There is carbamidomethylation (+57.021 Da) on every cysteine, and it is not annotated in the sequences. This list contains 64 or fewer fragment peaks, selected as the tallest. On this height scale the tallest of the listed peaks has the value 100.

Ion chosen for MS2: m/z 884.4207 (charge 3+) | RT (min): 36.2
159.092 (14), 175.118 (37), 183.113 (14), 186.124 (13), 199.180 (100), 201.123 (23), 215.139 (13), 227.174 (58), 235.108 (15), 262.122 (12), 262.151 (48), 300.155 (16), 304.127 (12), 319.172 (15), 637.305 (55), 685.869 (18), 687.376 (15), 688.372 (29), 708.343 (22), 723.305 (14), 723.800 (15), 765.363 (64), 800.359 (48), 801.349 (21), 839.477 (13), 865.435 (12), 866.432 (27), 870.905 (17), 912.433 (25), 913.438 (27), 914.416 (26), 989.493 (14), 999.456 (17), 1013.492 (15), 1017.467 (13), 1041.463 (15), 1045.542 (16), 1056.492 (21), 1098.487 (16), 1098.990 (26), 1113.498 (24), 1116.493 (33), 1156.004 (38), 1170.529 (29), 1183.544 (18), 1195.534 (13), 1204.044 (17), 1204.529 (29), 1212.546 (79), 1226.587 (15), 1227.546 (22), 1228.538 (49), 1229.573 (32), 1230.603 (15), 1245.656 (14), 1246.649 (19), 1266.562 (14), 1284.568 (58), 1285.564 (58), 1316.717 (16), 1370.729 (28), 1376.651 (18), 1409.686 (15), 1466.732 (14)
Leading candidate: IIIDS(fo)NNNPEHFLTTNPYYDSR
Conf.: very likely, 85%
Molecular formula: C117H171N31O40 | Calculated mass: 2650.2300 Da | Error: +3.9 ppm | Intensity explained: 40% | Cleavages seen: 12 of 21 | Stretches of unproven order: I3-D4, P9-H11, P17-Y18, Y19-D20
Peak labels:
175.118 → y1
199.180 → a2
227.174 → b2
262.151 → y2
800.359 → y6
912.433 → b8
913.438 → b8 isotope
914.416 → y7
1041.463 → y17++
1056.492 → b18++
1098.487 → y9-H2O
1098.990 → y18++
1116.493 → y9
1195.534 → b20++
1204.044 → y20-H2O++
1204.529 → y20-NH3++
1212.546 → y10-NH3
1229.573 → y10
1376.651 → y11

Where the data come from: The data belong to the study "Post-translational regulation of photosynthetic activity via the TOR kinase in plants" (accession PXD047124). The sample derives from Nicotiana benthamiana. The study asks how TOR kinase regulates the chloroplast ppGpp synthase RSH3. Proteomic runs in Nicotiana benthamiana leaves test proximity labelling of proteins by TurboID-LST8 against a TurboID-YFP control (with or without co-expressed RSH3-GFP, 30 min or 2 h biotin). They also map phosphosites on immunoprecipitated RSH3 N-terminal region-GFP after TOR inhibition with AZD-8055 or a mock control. Conditions of this sample: material: leaf; treatment: biotin labelling; time: 2 h; extract: streptavidin enrichment of biotinylated proteins. Digestion enzyme: trypsin. Fragmentation: HCD; instrument: Q Exactive.